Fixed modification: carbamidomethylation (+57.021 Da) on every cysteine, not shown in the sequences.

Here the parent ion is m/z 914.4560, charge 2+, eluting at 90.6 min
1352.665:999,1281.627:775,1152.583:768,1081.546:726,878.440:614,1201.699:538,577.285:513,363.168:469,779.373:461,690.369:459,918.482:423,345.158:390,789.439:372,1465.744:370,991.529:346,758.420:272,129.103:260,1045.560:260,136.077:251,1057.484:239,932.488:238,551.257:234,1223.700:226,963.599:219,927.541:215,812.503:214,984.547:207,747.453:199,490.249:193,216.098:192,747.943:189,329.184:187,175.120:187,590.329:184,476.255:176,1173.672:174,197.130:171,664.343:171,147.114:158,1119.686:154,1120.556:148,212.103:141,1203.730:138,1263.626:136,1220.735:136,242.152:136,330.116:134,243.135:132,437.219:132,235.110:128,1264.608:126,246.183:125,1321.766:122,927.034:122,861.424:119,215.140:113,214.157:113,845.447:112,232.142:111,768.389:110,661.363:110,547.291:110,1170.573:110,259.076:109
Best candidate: FSQLAEAYEVLSDEVK, confident, 99%
PTMs: none; Monoisotopic mass: 1826.8938 Da; Matched intensity: 52%; Bonds covered: 13 of 15; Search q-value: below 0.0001; Organism: Homo sapiens; Residues whose order the peaks leave open: F1-S2, D13-E14
Explained peaks: 147.114 y1; 246.183 y2; 490.249 y4; 577.285 y5; 690.369 y6; 789.439 y7; 918.482 y8; 1081.546 y9; 1152.583 y10; 1281.627 y11; 1352.665 y12; 1465.744 y13; 235.110 b2; 363.168 b3; 476.255 b4; 547.291 b5; 129.103 y1-H2O; 1263.626 y11-H2O; 1264.608 y11-NH3; 345.158 b3-H2O; 214.157 int QL-CO; 216.098 int SQ; 242.152 int QL; 329.184 int SQL; 136.077 Y immonium

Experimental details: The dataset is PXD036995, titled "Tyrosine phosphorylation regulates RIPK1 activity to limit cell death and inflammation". Organism: Homo sapiens. Recorded for this sample: strain: HEK293T; material: cells; genotype: overexpression of Flag-tagged human RIPK1; treatment: anti-Flag pull-down of Flag-RIPK1; extract: anti-Flag immunoprecipitate, in-gel tryptic digest. The protein sample was treated with trypsin for digestion. How were the spectra acquired? On Orbitrap Fusion, using HCD.